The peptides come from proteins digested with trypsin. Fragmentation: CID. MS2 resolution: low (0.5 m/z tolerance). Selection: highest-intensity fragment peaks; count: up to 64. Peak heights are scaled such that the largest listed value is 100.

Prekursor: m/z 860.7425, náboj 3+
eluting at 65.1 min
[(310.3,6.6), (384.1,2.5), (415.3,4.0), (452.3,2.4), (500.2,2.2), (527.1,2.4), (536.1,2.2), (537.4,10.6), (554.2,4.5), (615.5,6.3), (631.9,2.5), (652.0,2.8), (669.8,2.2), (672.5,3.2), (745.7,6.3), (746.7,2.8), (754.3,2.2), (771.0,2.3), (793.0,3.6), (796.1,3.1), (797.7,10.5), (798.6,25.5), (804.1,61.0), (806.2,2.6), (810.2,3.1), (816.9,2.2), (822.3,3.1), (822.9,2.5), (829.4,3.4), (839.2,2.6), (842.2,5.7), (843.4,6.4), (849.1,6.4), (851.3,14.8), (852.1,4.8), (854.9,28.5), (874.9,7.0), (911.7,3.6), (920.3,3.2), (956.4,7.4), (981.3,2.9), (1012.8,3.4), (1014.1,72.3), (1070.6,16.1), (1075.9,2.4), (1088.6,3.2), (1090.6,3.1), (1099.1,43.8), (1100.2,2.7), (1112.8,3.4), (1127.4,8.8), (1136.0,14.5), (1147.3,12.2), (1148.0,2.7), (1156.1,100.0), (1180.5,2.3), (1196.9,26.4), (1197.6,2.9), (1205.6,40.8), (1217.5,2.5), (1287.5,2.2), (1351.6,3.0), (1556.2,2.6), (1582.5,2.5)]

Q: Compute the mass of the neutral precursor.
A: 2579.206 Da, found by subtracting 1.00728 from the m/z and multiplying the difference by 3.

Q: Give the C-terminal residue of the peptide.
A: Lysine [K].

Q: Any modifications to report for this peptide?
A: No, none to report.

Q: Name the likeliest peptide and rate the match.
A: GIVNGIDYEEFNPSTDKYIDYK
Est. probability: 99%

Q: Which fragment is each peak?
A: 310.3 y2 | 384.1 b4 | 415.3 y6(2+) | 537.4 b6-NH3 | 554.2 b6 | 615.5 y10(2+) | 672.5 y11(2+) | 804.1 y20(3+) | 829.4 y6 | 854.9 p-H2O(3+) | 874.9 y14(2+) | 956.4 y15(2+) | 1014.1 y16(2+) | 1070.6 y17(2+) | 1090.6 b10 | 1099.1 y18(2+) | 1127.4 b20-H2O(2+) or b20-NH3(2+) | 1136.0 b20(2+) | 1147.3 y19-H2O(2+) | 1156.1 y19(2+) | 1196.9 y20-H2O(2+) or y20-NH3(2+) | 1205.6 y20(2+) | 1217.5 b21(2+) | 1351.6 b12

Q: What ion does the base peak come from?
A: You are looking at y19(2+) at m/z 1156.1, which corresponds to the last 19 residues (NGIDYEEFNPSTDKYIDYK), charge 2+.

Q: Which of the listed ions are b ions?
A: b4, b6, b10, b12, b20 and b21.

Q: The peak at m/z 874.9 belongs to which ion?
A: You are looking at y14(2+) at m/z 874.9, which corresponds to the last 14 residues (EEFNPSTDKYIDYK), charge 2+.